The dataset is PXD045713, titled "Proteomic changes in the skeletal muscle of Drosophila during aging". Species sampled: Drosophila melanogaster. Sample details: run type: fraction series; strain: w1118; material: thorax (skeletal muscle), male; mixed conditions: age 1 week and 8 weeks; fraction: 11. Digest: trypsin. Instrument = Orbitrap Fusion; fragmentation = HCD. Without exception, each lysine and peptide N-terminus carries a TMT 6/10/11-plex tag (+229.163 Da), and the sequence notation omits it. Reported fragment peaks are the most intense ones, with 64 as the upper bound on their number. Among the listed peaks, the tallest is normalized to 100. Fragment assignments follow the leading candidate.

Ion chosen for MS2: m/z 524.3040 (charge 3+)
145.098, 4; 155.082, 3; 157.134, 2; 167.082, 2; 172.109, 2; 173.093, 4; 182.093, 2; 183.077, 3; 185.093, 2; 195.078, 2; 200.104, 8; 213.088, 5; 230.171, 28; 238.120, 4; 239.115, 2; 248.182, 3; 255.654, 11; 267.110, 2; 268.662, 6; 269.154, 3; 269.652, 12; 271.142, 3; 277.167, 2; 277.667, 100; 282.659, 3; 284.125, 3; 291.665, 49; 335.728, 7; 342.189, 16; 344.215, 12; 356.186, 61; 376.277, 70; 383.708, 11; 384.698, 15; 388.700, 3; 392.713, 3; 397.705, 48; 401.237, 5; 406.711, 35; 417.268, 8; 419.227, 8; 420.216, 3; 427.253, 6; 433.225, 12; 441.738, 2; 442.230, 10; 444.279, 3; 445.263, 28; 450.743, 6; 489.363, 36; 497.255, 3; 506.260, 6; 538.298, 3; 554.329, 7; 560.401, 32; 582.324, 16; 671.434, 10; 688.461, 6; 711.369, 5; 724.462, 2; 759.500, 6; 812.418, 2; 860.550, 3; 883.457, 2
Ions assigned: 376.277 = y1, 489.363 = y2, 560.401 = y3, 688.461 = y4, 759.500 = y5, 860.550 = y6, 344.215 = b1, 445.263 = b2, 582.324 = b3, 291.665 = b3(2+), 711.369 = b4, 356.186 = b4(2+), 812.418 = b5, 406.711 = b5(2+), 883.457 = b6, 442.230 = b6(2+), 506.260 = b7(2+), 671.434 = y4-NH3, 427.253 = b2-H2O, 282.659 = b3-H2O(2+), 397.705 = b5-H2O(2+), 433.225 = b6-H2O(2+), 497.255 = b7-H2O(2+), 417.268 = a2, 554.329 = a3, 145.098 = internal-TA-CO, 155.082 = internal-TA-H2O, 172.109 = internal-AQ-CO, 173.093 = internal-TA, 200.104 = internal-AQ, 239.115 = internal-TH, 267.110 = internal-HE, 271.142 = internal-AQA, 230.171 = tag ion
Best match: NTHETAQAIK
Confidence: 0.99
Next best: nothing close
Chemical formula: C62[13C]8H117N17[15N]2O21; Error: +1.3 ppm; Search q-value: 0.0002; Protein: Large ribosomal subunit protein uL22 (RpL17, Q9W3W8); Organism: Drosophila melanogaster; Order not shown by the fragments: none